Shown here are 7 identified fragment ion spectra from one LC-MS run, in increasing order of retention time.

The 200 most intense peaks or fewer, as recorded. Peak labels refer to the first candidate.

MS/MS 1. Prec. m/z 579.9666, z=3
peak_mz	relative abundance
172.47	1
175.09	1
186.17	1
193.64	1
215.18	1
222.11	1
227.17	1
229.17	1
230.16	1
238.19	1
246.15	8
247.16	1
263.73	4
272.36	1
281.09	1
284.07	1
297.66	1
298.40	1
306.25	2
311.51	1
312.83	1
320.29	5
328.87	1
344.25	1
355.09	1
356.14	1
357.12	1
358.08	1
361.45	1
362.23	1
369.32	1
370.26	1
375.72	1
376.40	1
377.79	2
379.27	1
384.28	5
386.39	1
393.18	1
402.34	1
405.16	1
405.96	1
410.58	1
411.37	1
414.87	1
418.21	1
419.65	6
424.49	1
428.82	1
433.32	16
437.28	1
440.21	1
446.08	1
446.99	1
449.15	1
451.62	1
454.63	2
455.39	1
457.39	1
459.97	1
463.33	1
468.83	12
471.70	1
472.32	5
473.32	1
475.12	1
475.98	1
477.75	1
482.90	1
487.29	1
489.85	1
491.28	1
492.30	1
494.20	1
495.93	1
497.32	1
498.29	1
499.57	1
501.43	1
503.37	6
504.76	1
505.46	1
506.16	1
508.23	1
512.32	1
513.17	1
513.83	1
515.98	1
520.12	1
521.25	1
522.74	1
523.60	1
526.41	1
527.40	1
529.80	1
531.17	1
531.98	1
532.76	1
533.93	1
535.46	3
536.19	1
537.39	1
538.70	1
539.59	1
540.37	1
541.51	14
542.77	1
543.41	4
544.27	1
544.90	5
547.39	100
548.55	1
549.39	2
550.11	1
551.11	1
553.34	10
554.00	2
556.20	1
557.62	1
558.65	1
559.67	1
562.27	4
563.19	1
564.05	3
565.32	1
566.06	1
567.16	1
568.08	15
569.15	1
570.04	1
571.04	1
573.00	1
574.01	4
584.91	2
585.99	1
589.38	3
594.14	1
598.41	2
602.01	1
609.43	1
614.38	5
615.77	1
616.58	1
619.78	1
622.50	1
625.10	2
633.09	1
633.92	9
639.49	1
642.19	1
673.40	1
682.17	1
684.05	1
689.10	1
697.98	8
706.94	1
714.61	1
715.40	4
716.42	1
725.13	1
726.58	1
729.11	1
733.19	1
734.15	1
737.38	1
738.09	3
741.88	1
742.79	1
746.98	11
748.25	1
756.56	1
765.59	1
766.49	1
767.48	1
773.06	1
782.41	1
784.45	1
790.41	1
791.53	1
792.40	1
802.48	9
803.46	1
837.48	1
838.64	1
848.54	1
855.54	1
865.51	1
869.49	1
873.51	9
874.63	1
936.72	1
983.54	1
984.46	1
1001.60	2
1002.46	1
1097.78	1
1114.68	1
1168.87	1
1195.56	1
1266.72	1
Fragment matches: 246.15: y2 | 263.73: b3-98^2 | 320.29: b4-98^2 | 384.28: b5-98^2 | 419.65: b6-98^2 | 433.32: b5^2 | 468.83: b6^2 | 472.32: y4 | 473.32: y4 iso1 | 503.37: b7-18^2 | 543.41: y5 | 544.27: y5 iso1 | 547.39: prec-98^3 | 574.01: prec-18^3 | 589.38: b9-18^2 | 614.38: y6 | 697.98: b12-98^2 | 715.40: y7 | 716.42: y7 iso1 | 738.09: b12-18^2 | 746.98: b12^2 | 802.48: y8 | 803.46: y8 iso1 | 873.51: y9 | 874.63: y9 iso1 | 1001.60: y10 | 1002.46: y10 iso1
Match: [+229.1629]-RAS[+79.9663]LQASTAAPEAR
P(correct): 95%
Other contenders: none close
Explained intensity: 61% | Precursor neutral mass: 1736.878 Da

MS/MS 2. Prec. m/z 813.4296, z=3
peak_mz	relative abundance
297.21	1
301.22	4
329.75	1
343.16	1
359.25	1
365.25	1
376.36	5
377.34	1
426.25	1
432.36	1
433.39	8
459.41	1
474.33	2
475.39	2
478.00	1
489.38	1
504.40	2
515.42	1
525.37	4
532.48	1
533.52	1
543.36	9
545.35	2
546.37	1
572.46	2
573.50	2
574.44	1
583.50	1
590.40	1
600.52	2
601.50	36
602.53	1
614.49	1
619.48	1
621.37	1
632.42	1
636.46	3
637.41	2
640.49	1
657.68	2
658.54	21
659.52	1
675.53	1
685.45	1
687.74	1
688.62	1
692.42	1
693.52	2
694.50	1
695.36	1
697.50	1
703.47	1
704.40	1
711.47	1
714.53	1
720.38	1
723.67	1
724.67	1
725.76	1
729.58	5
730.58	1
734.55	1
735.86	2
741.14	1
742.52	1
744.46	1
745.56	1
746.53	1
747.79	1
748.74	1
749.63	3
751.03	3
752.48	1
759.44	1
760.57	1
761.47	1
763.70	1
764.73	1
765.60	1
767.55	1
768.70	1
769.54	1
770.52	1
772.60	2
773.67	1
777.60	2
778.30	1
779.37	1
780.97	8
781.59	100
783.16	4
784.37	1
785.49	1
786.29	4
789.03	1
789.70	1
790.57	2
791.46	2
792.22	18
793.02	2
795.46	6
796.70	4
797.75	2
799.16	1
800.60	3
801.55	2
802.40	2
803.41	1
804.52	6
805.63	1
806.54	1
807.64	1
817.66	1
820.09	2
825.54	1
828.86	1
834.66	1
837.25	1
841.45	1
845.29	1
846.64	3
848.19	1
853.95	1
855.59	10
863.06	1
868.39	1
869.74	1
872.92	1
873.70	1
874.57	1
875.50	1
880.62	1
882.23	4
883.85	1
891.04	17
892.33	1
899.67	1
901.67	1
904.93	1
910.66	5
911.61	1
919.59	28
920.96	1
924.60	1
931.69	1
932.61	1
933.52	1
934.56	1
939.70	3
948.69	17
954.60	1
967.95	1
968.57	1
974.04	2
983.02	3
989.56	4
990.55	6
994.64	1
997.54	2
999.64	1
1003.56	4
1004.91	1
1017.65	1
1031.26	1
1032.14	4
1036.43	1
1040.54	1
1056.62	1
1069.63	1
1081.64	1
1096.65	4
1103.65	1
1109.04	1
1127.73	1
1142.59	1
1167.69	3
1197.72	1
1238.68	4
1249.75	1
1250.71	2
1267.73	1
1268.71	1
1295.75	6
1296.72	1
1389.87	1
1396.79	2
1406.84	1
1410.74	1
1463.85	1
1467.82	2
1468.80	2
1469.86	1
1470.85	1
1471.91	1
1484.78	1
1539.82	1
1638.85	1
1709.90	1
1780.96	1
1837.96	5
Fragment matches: 301.22: y4^2 | 376.36: y1 | 377.34: y1 iso1 | 433.39: y2 | 525.37: b5-18 | 543.36: b5 | 601.50: y4 | 602.53: y4 iso1 | 658.54: y5 | 659.52: y5 iso1 | 729.58: y6 | 730.58: y6 iso1 | 792.22: y14-17^2 | 846.64: b17-18^2 | 855.59: b17^2 or y16-18^2 | 882.23: b18-18^2 | 891.04: b18^2 or y17-18^2 | 910.66: b19-18^2 | 919.59: b19^2 | 939.70: y18-18^2 | 948.69: y18^2 | 1003.56: b21^2 | 1032.14: b22^2 | 1096.65: y21-18^2 | 1837.96: b19
Match: VENSIPAAGETQNVEVAAGPAGK[+229.1629]
P(correct): 99%
Other contenders: none close
Explained intensity: 40% | Precursor neutral mass: 2437.267 Da

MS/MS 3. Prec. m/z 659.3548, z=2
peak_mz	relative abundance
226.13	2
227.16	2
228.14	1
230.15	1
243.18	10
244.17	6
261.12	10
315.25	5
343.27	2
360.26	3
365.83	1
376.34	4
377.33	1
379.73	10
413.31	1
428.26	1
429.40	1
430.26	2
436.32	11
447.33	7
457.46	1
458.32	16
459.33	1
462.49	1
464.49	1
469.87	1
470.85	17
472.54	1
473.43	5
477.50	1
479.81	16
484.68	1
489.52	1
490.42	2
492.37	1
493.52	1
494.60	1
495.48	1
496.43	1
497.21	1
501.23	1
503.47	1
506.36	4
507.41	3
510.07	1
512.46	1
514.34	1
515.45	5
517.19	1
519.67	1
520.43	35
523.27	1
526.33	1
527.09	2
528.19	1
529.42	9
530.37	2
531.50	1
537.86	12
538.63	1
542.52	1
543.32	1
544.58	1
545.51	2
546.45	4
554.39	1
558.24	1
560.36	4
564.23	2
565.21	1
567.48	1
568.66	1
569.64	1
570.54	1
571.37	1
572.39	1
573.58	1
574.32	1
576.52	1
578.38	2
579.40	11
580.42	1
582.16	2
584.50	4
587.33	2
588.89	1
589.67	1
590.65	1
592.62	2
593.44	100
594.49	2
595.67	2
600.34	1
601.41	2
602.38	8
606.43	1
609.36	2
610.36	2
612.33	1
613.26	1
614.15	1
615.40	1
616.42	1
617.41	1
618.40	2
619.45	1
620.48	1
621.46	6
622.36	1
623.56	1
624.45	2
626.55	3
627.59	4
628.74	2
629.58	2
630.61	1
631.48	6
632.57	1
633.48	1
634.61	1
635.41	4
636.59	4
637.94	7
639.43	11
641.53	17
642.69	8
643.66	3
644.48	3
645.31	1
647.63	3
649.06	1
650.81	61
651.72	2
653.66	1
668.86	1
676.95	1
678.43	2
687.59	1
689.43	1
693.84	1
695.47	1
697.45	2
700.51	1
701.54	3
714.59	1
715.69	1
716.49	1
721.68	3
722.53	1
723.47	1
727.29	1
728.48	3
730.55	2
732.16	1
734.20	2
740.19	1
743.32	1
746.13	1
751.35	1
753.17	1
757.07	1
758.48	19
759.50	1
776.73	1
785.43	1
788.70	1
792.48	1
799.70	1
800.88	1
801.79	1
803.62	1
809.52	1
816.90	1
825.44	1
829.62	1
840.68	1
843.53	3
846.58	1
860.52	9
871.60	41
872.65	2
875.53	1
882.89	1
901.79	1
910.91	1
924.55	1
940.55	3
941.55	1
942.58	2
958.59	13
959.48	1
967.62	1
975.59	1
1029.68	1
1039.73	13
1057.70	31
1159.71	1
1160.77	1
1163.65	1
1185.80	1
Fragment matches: 243.18: y2-18 | 261.12: y2 | 315.25: a1 | 360.26: y3 | 379.73: b4^2 | 436.32: b5^2 | 447.33: y4 | 458.32: b2 | 459.33: b2 iso1 | 470.85: b6-18^2 | 520.43: b7-18^2 | 529.42: b7^2 | 560.36: y5 | 593.44: a3 | 621.46: b3 | 622.36: b3 iso1 | 650.81: prec-18^2 | 730.55: a4 | 758.48: b4 | 759.50: b4 iso1 | 860.52: y7 | 871.60: b5 | 872.65: b5 iso1 | 940.55: b6-18 | 941.55: b6-18 iso1 | 958.59: b6 | 959.48: b6 iso1 | 1039.73: b7-18 | 1057.70: b7
Match: [+229.1629]-LDYHISVQN
P(correct): 99%
Other contenders: none close
Explained intensity: 57% | Precursor neutral mass: 1316.695 Da

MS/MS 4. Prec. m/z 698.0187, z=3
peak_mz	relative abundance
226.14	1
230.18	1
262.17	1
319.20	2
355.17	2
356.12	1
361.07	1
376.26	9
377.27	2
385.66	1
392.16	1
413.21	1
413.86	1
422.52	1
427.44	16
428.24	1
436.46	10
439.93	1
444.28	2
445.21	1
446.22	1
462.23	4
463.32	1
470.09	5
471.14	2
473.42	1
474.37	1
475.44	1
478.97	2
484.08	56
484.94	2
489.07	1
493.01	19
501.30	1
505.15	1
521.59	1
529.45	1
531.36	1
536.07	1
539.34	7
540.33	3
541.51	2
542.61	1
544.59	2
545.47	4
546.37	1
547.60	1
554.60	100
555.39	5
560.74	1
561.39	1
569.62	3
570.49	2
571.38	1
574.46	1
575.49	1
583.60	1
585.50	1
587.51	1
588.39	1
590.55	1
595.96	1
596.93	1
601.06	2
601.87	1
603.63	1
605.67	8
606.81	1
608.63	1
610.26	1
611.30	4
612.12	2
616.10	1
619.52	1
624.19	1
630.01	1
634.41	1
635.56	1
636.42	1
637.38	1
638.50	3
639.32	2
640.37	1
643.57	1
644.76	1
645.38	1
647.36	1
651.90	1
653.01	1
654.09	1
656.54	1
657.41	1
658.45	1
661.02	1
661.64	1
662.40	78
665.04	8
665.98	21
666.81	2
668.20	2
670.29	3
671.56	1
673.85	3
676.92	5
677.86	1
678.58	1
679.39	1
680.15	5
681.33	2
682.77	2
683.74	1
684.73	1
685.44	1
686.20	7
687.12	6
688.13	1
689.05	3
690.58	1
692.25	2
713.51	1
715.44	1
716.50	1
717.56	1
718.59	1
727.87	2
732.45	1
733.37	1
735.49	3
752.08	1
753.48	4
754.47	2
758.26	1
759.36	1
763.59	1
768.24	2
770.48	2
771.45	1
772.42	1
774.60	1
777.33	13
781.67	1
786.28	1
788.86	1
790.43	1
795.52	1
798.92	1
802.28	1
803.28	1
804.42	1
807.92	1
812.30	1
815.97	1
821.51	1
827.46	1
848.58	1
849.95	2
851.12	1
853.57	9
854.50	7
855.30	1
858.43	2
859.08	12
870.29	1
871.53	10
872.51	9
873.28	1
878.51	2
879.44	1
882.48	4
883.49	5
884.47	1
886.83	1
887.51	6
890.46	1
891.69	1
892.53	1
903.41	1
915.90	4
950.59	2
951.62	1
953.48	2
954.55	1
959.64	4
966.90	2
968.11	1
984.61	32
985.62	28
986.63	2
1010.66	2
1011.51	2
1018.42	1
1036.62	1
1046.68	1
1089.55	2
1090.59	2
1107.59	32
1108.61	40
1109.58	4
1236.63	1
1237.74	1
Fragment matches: 319.20: y3 | 376.26: y4 | 377.27: y4 iso1 | 436.46: b7^2 | 444.28: b2-18 | 462.23: b2 | 463.32: b2 iso1 | 493.01: b8^2 | 539.34: y5 | 540.33: y5 iso1 | 554.60: y11^2 | 735.49: y7-18 | 753.48: y7 | 754.47: y7 iso1 | 770.48: b6 | 771.45: b6 iso1 | 777.33: b14^2 | 853.57: b7-18 | 871.53: b7 | 882.48: y8 | 984.61: b8 | 1010.66: y10 | 1011.51: y10 iso1 | 1107.59: y11
Match: [+229.1629]-MTPPGGTLPGAEDVYGGSR selected as M+1
P(correct): 99%
Other contenders: none close
Explained intensity: 35% | Precursor neutral mass: 2091.034 Da (M+1 peak)

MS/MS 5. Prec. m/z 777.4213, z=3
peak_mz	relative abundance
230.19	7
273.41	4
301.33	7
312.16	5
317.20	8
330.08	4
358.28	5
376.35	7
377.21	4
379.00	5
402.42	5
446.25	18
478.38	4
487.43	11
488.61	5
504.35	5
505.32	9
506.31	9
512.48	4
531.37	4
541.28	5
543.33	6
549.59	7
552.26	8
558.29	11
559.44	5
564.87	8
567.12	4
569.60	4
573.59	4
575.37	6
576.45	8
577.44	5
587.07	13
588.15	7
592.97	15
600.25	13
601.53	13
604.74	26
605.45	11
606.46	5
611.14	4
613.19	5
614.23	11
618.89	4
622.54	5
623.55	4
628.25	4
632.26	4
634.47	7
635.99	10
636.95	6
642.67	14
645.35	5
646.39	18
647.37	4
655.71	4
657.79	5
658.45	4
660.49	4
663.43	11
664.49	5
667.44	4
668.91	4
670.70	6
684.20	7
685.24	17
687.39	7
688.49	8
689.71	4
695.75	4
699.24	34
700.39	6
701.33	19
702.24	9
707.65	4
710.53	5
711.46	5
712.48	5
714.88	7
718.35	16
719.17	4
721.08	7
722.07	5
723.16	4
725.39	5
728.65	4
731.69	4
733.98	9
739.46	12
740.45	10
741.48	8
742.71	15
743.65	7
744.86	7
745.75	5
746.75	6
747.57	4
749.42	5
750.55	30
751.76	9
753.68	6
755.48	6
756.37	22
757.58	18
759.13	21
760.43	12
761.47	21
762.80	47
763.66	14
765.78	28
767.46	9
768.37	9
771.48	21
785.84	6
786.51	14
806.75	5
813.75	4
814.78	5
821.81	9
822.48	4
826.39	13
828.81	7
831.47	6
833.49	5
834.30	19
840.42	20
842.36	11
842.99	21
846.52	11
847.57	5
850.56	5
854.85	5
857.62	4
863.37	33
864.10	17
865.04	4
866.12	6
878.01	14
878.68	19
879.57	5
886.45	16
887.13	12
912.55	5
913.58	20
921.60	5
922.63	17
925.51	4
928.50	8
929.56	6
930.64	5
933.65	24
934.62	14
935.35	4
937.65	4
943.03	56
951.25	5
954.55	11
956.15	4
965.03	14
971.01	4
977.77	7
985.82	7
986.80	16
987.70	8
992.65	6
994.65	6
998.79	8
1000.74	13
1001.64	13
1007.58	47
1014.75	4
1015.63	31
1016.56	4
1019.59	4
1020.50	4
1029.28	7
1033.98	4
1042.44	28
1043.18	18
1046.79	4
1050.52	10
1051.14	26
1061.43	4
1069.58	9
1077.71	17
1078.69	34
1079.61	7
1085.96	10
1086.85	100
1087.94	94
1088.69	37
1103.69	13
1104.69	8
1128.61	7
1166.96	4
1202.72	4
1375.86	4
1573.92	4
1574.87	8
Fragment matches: 317.20: y3 | 446.25: y4 | 600.25: b3 | 614.23: b9^2 | 642.67: b10^2 | 646.39: y6 | 647.37: y6 iso1 | 699.24: b11^2 | 733.98: b12-18^2 | 739.46: y15^2 or b4-17 | 742.71: b12^2 | 756.37: b4 | 759.13: y7 | 771.48: prec-18^3 | 786.51: b13^2 | 842.99: b14^2 | 846.52: y8 | 847.57: y8 iso1 | 878.68: b15^2 | 922.63: y18^2 | 943.03: b16^2 | 954.55: b6 | 1007.58: b17^2 | 1015.63: y19^2 | 1043.18: b18^2 | 1069.58: b19-18^2 | 1078.69: b19^2 | 1103.69: y11 | 1104.69: y11 iso1
Match: [+229.1629]-AWLRPTGSQ[+0.9840]GLSSLAEEAAR
P(correct): 85%
Other contenders: none close
Explained intensity: 25% | Precursor neutral mass: 2329.242 Da

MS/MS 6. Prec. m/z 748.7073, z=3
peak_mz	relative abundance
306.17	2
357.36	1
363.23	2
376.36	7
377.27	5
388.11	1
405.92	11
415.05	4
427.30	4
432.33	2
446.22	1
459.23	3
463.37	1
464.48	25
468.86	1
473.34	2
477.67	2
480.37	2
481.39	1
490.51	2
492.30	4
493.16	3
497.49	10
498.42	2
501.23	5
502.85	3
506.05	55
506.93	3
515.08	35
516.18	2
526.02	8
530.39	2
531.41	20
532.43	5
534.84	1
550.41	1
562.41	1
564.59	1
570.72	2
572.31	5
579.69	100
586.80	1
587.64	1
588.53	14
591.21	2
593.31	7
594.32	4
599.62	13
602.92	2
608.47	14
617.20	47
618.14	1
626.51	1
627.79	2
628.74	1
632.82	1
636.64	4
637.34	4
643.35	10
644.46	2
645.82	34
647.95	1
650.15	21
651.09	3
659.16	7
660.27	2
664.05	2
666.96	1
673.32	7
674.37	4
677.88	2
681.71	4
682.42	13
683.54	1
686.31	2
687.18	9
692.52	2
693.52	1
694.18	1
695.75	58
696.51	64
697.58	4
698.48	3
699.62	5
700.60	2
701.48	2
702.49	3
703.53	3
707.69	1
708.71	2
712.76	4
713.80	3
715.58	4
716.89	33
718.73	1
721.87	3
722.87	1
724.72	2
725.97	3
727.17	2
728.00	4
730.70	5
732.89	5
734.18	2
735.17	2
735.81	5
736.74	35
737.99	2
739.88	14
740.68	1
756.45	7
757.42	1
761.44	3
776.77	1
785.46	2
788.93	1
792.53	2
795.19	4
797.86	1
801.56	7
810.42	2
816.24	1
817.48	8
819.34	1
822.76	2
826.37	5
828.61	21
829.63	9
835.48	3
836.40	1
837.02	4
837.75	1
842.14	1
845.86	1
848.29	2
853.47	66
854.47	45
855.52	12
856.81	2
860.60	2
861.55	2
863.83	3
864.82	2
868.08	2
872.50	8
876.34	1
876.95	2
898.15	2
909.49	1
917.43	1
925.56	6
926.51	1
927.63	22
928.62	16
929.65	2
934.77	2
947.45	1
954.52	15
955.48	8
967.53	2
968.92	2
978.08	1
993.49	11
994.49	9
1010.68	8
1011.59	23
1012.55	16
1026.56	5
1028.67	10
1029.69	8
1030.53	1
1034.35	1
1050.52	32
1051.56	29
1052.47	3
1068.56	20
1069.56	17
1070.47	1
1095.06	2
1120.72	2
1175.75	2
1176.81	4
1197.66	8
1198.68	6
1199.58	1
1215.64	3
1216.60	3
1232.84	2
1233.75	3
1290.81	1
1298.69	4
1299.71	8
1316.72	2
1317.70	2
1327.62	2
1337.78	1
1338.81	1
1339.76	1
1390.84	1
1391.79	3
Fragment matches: 464.48: b7^2 | 492.30: y4 | 497.49: y9-18^2 | 515.08: b8^2 | 531.41: b3 | 532.43: b3 iso1 | 579.69: b9-18^2 | 588.53: b9^2 | 593.31: y5 | 608.47: y11^2 | 617.20: b10^2 | 645.82: b11^2 | 687.18: b12-18^2 | 695.75: b12^2 | 715.58: b5 | 756.45: y6 | 757.42: y6 iso1 | 828.61: b6 | 829.63: b6 iso1 | 835.48: y7-18 | 836.40: y7-18 iso1 | 853.47: y7 | 854.47: y7 iso1 | 927.63: b7 | 928.62: b7 iso1 | 954.52: y8 | 955.48: y8 iso1 | 993.49: y9-18 | 1010.68: b8-18 | 1011.59: y9 | 1012.55: y9 iso1 | 1028.67: b8 | 1029.69: b8 iso1 | 1068.56: y10 | 1069.56: y10 iso1 | 1175.75: b9 | 1215.64: y11 | 1232.84: b10
Match: [+229.1629]-SDVPSLVTFGGTPYTDSDR selected as M+1
P(correct): 99%
Other contenders: none close
Explained intensity: 50% | Precursor neutral mass: 2243.100 Da (M+1 peak)

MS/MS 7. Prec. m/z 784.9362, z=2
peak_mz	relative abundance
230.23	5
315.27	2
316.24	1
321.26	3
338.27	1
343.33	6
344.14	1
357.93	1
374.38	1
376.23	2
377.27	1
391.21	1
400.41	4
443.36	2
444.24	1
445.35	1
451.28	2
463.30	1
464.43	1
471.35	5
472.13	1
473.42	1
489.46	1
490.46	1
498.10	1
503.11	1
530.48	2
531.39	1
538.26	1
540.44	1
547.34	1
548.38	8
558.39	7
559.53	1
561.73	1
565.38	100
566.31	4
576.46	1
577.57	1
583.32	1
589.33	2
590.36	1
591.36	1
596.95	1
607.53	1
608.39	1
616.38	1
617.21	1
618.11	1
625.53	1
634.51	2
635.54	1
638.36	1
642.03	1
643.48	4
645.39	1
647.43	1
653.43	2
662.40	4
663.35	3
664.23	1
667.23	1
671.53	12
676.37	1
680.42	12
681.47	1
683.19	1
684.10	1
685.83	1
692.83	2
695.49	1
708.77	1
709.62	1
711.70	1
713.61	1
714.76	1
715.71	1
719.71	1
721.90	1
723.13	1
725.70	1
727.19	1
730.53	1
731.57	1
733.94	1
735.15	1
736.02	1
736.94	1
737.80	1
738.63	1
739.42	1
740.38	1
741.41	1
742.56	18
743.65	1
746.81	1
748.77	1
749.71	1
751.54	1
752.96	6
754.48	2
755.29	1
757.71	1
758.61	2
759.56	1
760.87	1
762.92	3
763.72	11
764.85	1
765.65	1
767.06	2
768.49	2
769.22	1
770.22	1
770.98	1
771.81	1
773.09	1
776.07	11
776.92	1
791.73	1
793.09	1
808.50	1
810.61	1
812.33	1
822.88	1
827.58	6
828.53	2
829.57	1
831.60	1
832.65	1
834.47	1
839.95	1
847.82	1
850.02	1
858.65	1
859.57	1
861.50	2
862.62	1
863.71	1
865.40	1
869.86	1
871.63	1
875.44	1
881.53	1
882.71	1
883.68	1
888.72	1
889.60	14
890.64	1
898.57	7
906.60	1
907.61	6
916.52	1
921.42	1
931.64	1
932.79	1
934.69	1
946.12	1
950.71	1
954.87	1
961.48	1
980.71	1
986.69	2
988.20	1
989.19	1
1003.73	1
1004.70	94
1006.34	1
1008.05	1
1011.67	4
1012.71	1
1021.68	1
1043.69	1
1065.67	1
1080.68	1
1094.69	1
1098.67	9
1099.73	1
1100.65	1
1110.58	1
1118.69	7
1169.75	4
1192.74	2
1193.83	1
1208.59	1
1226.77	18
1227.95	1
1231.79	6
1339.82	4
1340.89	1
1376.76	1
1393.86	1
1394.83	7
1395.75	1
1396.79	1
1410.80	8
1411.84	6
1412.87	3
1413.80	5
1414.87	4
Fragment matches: 315.27: a1 | 321.26: y2-17 | 343.33: b1 | 400.41: b2 | 443.36: a3 | 451.28: y3 | 471.35: b3 | 548.38: y4-17 | 558.39: b4 | 559.53: b4 iso1 | 565.38: y4 | 566.31: y4 iso1 | 643.48: a5 | 653.43: b5-18 | 662.40: y5-18 | 671.53: b5 | 680.42: y5 | 681.47: y5 iso1 | 742.56: b6 | 743.65: b6 iso1 | 776.07: prec-18^2 | 827.58: y6 | 828.53: y6 iso1 | 889.60: b7 | 890.64: b7 iso1 | 898.57: y7 | 986.69: b8-18 | 1004.70: b8 | 1011.67: y8 | 1012.71: y8 iso1 | 1098.67: y9 | 1099.73: y9 iso1 | 1118.69: b9 | 1169.75: y10 | 1226.77: y11 | 1227.95: y11 iso1 | 1231.79: b10 | 1394.83: b11 | 1395.75: b11 iso1
Match: [+229.1629]-LGASLAFN[+0.9840]NIYR
P(correct): 95%
Other contenders: none close
Explained intensity: 68% | Precursor neutral mass: 1567.858 Da

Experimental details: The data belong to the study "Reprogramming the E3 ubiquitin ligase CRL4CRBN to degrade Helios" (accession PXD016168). This sample is of Homo sapiens origin. Conditions of this sample: run type: fraction series; strain: Jurkat; material: cells; health: T-cell acute lymphoblastic leukemia cell line; time: 4 hours; tmt channels: vehicle (DMSO) x3, ALV1 1 µM, ALV2 1 µM; fraction: 18. Digestion: trypsin. Peptides were fragmented with CID and the spectra were recorded on Orbitrap Fusion Lumos. The fragment scans are low resolution (about ±0.5 m/z).